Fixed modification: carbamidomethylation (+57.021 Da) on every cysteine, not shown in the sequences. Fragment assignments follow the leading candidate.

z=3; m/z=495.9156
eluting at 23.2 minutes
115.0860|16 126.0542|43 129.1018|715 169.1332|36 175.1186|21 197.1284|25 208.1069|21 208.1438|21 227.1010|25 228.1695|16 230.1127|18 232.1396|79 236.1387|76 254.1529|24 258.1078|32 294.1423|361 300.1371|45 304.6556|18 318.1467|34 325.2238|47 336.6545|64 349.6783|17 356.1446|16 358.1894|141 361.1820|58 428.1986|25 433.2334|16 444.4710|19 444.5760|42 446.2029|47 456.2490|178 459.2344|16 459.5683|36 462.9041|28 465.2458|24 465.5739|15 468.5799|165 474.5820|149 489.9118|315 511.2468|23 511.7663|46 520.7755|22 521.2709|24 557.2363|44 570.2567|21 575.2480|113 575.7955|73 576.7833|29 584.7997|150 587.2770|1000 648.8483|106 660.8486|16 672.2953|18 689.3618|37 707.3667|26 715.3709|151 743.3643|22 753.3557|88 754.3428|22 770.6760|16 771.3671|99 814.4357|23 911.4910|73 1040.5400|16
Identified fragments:
m/z 175.12: y1 +R
m/z 232.14: y2 +G
m/z 361.18: y3 +E
m/z 587.28: y5 +PE
m/z 294.14: y5(2+)
m/z 715.37: y6 +K
m/z 358.19: y6(2+)
m/z 814.44: y7 +V
m/z 911.49: y8 +P
m/z 456.25: y8(2+)
m/z 1040.54: y9 +E
m/z 520.78: y9(2+)
m/z 584.80: y10(2+) +Q
m/z 648.85: y11(2+) +K
m/z 318.15: b2 +[Acetyl]-M[Oxidation]K
m/z 446.20: b3 +Q
m/z 575.25: b4 +E
m/z 672.30: b5 +P
m/z 336.65: b5(2+)
m/z 771.37: b6 +V
m/z 349.68: y6-NH3(2+)
m/z 511.77: y9-H2O(2+)
m/z 575.80: y10-H2O(2+)
m/z 300.14: b2-H2O
m/z 428.20: b3-H2O
m/z 511.25: b4-CH4SO
m/z 557.24: b4-H2O
m/z 707.37: b6-CH4SO
m/z 753.36: b6-H2O
m/z 754.34: b6-NH3
m/z 474.58: precursor-CH4SO(3+)
m/z 489.91: precursor-H2O(3+)
m/z 743.36: precursor(2+)
m/z 169.13: internal PV-CO
m/z 197.13: internal PV
m/z 227.10: internal EP
m/z 228.17: internal VK
m/z 230.11: internal QE-CO
m/z 258.11: internal QE
m/z 325.22: internal PVK
m/z 356.14: internal PEE
Proposed sequence: [Acetyl]-M[Oxidation]KQEPVKPEEGR
Estimated confidence: 99%
Chemical formula: C62H104N18O22S | Calculated mass: 1484.7293 Da | Share of listed intensity explained: 73% | Protein: Transforming protein RhoA (RHOA, P61586) | Organism: Homo sapiens | Observed mass: 1484.725 Da | Residues the ladder does not order: P8-E9

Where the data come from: Sample: Homo sapiens. Digestion protease: trypsin. Fragmentation method: HCD.